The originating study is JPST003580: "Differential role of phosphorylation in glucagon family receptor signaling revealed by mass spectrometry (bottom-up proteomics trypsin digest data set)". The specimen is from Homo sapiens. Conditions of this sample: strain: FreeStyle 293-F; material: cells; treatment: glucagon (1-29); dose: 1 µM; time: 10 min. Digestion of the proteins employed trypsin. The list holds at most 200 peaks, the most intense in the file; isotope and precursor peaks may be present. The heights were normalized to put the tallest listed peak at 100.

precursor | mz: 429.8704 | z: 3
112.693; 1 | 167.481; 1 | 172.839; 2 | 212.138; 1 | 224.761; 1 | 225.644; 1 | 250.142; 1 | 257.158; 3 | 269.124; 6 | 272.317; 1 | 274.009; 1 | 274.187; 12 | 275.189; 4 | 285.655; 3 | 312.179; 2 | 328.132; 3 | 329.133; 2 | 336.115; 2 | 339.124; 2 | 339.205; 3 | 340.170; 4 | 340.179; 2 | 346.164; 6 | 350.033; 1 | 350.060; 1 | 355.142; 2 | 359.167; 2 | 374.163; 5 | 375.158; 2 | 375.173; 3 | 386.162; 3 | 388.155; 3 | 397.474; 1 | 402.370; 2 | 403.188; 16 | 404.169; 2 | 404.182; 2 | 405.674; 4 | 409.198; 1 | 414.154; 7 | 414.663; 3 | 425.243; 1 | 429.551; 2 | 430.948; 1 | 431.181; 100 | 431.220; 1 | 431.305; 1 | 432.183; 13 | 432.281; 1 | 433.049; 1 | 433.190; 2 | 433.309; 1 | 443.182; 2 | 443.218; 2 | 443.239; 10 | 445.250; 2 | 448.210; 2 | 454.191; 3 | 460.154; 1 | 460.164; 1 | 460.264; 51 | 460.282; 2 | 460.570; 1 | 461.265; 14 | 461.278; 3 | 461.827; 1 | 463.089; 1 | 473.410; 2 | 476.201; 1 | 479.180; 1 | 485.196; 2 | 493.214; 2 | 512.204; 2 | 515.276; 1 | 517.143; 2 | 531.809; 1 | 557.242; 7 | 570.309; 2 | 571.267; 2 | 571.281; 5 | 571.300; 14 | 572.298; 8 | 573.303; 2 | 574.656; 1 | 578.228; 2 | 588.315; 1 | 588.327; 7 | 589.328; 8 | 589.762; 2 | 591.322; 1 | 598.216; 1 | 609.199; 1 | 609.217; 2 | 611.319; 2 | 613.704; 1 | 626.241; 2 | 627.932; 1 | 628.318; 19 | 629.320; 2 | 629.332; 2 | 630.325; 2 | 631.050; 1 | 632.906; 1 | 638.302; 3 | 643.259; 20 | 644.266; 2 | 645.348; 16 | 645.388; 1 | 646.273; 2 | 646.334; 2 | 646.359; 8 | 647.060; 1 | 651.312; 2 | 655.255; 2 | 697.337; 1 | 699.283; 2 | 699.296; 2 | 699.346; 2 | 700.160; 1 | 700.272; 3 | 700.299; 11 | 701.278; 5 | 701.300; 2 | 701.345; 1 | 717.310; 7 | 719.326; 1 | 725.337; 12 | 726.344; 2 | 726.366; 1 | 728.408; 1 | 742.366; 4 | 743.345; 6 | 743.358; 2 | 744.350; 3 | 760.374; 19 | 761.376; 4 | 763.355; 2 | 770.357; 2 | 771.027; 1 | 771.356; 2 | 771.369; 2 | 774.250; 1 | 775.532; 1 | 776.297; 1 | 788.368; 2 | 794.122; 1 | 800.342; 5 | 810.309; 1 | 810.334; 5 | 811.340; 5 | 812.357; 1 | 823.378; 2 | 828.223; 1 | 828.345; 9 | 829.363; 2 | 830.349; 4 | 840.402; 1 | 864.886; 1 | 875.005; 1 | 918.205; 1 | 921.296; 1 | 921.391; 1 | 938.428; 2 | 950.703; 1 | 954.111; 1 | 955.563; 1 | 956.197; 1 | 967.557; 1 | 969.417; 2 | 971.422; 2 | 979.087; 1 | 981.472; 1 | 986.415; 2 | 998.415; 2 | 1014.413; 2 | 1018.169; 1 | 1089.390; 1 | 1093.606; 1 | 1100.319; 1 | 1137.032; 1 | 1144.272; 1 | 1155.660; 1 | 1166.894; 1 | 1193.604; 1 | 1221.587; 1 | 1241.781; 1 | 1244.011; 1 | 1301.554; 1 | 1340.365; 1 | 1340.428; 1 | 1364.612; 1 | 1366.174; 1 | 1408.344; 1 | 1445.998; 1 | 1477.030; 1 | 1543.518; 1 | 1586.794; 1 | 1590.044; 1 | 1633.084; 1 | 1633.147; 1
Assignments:
y2	274.187
y3	460.264
y4	588.327
y5	645.348
y6	760.374
b2	374.163
b5	643.259
b6	700.272
b7	828.345
b8	1014.413
b9^2	557.242
y2-NH3	257.158
y3-NH3	443.239
y4-NH3	571.300
y5-NH3	628.318
y6-H2O	742.366
y6-NH3	743.345
y7-NH3	840.402
b3-NH3	414.154
b5-NH3	626.241
b7-H2O	810.334
b7-H2O^2	405.674
a2	346.164
a3	403.188
a7	800.342
y2 iso1	275.189
y3 iso1	461.265
y4-NH3 iso1	572.298
y4-NH3 iso2	573.303
y5-NH3 iso1	629.320
y5-NH3 iso2	630.325
b5 iso1	644.266
y6-NH3 iso1	744.350
y6 iso1	761.376
b7-H2O iso1	811.340
Suggested sequence: (+57.02)-RC(+57.02)GPDGQWVR - 0.75
Precursor neutral mass: 1286.589 Da